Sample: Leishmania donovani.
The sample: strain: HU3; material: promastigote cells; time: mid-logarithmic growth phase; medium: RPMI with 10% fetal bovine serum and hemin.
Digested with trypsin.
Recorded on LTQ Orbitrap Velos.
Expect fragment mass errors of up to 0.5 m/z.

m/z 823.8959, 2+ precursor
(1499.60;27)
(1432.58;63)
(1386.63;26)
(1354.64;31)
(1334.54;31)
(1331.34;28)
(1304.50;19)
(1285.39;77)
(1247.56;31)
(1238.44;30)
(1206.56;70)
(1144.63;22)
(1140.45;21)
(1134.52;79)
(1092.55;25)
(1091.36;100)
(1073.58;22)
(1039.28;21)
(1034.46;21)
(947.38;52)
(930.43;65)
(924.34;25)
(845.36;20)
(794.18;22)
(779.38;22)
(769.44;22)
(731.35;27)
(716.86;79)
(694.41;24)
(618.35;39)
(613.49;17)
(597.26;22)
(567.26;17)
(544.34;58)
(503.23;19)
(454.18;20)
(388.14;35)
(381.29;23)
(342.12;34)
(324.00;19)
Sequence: LTPEDGSESLDDLQK
ID confidence: firm, 99%
Mass error: +5.4 ppm
Explained intensity: 44%
Bond coverage: 9 of 14
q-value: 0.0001
Measured neutral mass: 1645.777 Da
Peak assignments: 388.14 y3; 503.23 y4; 618.35 y5; 731.35 y6; 947.38 y8; 1034.46 y9; 1091.36 y10; 1206.56 y11; 1432.58 y13; 716.86 y13²⁺; 613.49 b6; 1144.63 b11; 1073.58 y10-H2O; 1354.64 b13-H2O; 1092.55 y10 iso1